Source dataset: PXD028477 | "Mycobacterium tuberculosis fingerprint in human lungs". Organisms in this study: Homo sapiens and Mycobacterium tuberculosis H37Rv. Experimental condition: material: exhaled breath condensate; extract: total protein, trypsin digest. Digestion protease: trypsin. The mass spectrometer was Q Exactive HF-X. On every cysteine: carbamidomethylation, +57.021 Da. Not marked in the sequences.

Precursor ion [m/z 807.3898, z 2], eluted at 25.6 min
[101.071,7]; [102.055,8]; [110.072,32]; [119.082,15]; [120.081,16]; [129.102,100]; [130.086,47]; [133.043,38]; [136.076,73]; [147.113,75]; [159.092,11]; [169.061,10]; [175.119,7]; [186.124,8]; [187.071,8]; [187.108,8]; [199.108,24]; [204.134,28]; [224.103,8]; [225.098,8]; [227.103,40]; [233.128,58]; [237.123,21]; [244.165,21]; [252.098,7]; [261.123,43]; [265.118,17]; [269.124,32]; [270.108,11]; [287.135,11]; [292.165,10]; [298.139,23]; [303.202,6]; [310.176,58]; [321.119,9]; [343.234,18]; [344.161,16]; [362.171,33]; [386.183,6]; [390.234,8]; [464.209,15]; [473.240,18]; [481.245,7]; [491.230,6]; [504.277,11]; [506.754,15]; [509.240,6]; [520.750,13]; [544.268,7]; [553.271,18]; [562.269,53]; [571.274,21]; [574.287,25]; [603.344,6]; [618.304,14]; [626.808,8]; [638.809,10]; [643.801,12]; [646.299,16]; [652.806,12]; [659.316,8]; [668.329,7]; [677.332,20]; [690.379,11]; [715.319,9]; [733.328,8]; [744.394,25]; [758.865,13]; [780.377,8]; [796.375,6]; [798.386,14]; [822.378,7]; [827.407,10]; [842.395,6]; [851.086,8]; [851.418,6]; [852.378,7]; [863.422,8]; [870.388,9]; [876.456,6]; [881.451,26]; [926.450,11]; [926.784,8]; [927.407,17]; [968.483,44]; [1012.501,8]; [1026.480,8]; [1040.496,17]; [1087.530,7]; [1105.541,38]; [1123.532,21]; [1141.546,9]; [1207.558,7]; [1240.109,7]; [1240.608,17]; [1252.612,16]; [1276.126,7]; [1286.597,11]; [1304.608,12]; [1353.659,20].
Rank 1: PYTFHSHGITYYK (0.99)
Theoretical neutral mass: 1612.7674 Da | Precursor mass error: -1.5 ppm | Cleavages seen: 12 of 12 | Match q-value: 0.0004 | Protein: Ceruloplasmin (CP, P00450) | Position in protein: 116-128 | Observed mass: 1612.765 Da | Order not shown by the fragments: none
Matched peaks: Imm-H at 110.07; Imm-F at 120.08; y1-H2O at 129.10; y1-NH3 at 130.09; Imm-Y at 136.08; y1 at 147.11; int HS at 225.10; a2 at 233.13; int YT-CO at 237.12; b2 at 261.12; int YT at 265.12; y2-H2O at 292.17; y2 at 310.18; b3-H2O at 344.16; b3 at 362.17; int TFH at 386.18; b8^2+ at 464.21; y3 at 473.24; a4 at 481.25; b4-H2O at 491.23; b4 at 509.24; b9^2+ at 520.75; y9-H2O^2+ at 544.27; y9^2+ at 553.27; b10-H2O^2+ at 562.27; b10^2+ at 571.27; y4 at 574.29; a5 at 618.30; y10^2+ at 626.81; b11-H2O^2+ at 643.80; b5 at 646.30; b11^2+ at 652.81; y11-H2O^2+ at 668.33; y11^2+ at 677.33; b6-H2O at 715.32; b6 at 733.33; y6 at 744.39; y12^2+ at 758.87; prec-H2O^2+ at 798.39; a7 at 842.40; b7-H2O at 852.38; b7 at 870.39; y7 at 881.45; b8 at 927.41; y8 at 968.48; a9 at 1012.50; b9 at 1040.50; y9-H2O at 1087.53; y9 at 1105.54; b10-H2O at 1123.53; b10 at 1141.55; y10 at 1252.61; b11-H2O at 1286.60; b11 at 1304.61; y11 at 1353.66